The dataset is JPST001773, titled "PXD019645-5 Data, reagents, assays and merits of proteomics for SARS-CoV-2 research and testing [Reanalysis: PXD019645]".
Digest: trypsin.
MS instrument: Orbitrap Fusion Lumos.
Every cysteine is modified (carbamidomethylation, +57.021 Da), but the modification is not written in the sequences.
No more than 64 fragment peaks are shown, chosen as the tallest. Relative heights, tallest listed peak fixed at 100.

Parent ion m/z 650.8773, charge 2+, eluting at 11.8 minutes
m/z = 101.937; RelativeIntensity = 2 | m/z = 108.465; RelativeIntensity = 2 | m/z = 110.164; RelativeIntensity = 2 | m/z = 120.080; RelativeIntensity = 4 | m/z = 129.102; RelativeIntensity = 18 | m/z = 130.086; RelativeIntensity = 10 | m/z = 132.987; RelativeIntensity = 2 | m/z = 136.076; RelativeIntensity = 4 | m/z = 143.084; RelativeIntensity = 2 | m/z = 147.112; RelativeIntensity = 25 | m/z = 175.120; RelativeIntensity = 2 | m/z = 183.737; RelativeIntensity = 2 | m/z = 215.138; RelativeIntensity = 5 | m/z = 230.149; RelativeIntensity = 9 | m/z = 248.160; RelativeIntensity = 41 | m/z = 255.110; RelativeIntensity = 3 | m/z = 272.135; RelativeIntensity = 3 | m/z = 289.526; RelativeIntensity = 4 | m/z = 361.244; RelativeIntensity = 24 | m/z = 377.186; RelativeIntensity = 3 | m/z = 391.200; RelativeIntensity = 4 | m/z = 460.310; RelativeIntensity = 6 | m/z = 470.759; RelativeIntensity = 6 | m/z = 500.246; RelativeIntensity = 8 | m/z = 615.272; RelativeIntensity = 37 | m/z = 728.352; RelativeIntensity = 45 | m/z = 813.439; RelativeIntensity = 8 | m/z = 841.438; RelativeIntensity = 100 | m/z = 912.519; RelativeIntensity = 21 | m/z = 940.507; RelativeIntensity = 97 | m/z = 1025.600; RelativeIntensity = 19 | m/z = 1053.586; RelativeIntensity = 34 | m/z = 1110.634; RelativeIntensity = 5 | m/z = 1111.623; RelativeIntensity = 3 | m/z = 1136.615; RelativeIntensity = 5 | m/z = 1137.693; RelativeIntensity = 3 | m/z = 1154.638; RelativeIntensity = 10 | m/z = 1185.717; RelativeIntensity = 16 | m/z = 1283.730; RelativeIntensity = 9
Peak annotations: 129.102 = y1-H2O | 130.086 = y1-NH3 | 147.112 = y1 | 215.138 = int LT | 230.149 = y2-H2O | 248.160 = y2 | 255.110 = b2-NH3 | 272.135 = b2 | 361.244 = y3 | 460.310 = y4 | 470.759 = b8++ | 500.246 = b4 | 615.272 = b5 | 728.352 = b6 | 813.439 = a7 | 841.438 = b7 | 912.519 = a8 | 940.507 = b8 | 1025.600 = a9 | 1053.586 = b9 | 1154.638 = b10 | 1185.717 = y10
Ranked matches: {"DRLDDIIVLTK": 0.99}
Formula: C57H101N15O19; Monoisotopic mass: 1299.7398 Da; Precursor error: +0.2 ppm; Matched intensity: 90%; Backbone bonds with an ion: 9 of 10; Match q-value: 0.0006; Order not shown by the fragments: L3-D4